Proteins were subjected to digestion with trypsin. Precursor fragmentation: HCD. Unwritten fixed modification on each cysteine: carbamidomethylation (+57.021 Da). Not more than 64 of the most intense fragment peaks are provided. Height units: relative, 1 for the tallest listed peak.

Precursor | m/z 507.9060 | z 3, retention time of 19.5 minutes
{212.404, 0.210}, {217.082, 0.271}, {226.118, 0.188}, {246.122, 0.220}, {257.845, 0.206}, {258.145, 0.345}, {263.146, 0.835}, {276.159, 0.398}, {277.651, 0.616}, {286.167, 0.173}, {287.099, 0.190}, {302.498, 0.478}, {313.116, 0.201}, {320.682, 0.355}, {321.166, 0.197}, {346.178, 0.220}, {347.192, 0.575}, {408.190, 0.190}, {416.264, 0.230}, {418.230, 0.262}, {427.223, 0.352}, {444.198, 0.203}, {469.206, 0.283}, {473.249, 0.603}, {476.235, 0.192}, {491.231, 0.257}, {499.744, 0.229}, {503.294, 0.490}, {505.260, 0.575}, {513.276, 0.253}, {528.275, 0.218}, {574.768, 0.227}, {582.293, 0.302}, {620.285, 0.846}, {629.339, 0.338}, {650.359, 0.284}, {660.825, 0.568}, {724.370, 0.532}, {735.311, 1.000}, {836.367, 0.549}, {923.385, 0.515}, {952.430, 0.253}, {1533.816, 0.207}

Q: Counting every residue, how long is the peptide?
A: The peptide has 15 residues.

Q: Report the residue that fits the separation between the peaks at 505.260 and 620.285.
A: The observed gap, 115.025, agrees with the residue mass of aspartate (D), 115.027.

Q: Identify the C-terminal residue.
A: Lysine [K].

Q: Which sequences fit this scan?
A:
1) LKDNGASTDDSAAEK - high, 99%

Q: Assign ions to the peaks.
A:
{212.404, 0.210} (unassigned), {217.082, 0.271} (unassigned), {226.118, 0.188} (unassigned), {246.122, 0.220} (unassigned), {257.845, 0.206} (unassigned), {258.145, 0.345} (y2-H2O), {263.146, 0.835} (unassigned), {276.159, 0.398} (y2), {277.651, 0.616} (unassigned), {286.167, 0.173} (unassigned), {287.099, 0.190} (int(DNG)), {302.498, 0.478} (unassigned), {313.116, 0.201} (unassigned), {320.682, 0.355} (unassigned), {321.166, 0.197} (unassigned), {346.178, 0.220} (unassigned), {347.192, 0.575} (y3), {408.190, 0.190} (unassigned), {416.264, 0.230} (unassigned), {418.230, 0.262} (y4), {427.223, 0.352} (unassigned), {444.198, 0.203} (unassigned), {469.206, 0.283} (unassigned), {473.249, 0.603} (unassigned), {476.235, 0.192} (unassigned), {491.231, 0.257} (unassigned), {499.744, 0.229} (unassigned), {503.294, 0.490} (unassigned), {505.260, 0.575} (y5), {513.276, 0.253} (unassigned), {528.275, 0.218} (b5), {574.768, 0.227} (unassigned), {582.293, 0.302} (b6-NH3), {620.285, 0.846} (y6), {629.339, 0.338} (unassigned), {650.359, 0.284} (unassigned), {660.825, 0.568} (unassigned), {724.370, 0.532} (unassigned), {735.311, 1.000} (y7), {836.367, 0.549} (y8), {923.385, 0.515} (y9), {952.430, 0.253} (unassigned), {1533.816, 0.207} (unassigned)